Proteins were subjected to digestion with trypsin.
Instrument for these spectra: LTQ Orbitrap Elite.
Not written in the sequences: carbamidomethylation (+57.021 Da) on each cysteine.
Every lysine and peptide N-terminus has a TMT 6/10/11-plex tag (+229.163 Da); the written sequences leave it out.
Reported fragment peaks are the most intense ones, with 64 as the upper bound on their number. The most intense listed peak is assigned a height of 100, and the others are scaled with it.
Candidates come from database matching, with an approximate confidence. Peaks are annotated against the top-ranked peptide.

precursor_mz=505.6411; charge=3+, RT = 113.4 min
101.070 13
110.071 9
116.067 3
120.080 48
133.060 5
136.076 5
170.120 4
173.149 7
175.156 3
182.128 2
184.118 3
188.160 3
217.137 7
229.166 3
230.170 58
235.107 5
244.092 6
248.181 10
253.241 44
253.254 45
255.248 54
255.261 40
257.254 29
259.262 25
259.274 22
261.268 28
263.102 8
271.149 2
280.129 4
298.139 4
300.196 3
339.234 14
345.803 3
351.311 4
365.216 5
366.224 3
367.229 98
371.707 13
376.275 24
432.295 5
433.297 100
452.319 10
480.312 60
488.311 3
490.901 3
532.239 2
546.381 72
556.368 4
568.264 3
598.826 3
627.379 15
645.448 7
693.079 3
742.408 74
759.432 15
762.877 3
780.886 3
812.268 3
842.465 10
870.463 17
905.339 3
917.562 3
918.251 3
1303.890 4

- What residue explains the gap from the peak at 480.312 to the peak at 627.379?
  Difference 147.067, in line with phenylalanine (F) (residue mass 147.068).

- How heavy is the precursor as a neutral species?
  In daltons, 1513.901, from (m/z − 1.00728) × 3.

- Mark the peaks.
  [(376.275, "y1"), (433.297, "y2"), (546.381, "y3"), (645.448, "y4"), (367.229, "b1"), (184.118, "b1++"), (480.312, "b2"), (627.379, "b3"), (742.408, "b4"), (371.707, "b4++"), (870.463, "b5"), (339.234, "a1"), (452.319, "a2"), (842.465, "a5"), (235.107, "internal FD-CO"), (244.092, "internal DQ"), (263.102, "internal FD"), (101.070, "Imm-Q"), (110.071, "Imm-H"), (120.080, "Imm-F"), (230.170, "whole tag")]

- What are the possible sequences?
  HIFDQVIGK (confidence 99%)

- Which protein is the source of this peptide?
  ABC-type glutathione-S-conjugate transporter (MGAL_10B021373, A0A8B6GJ30), residues 846 to 854; it is shared, with other genes numbering 1.

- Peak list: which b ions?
  b1, b2, b3, b4 and b5.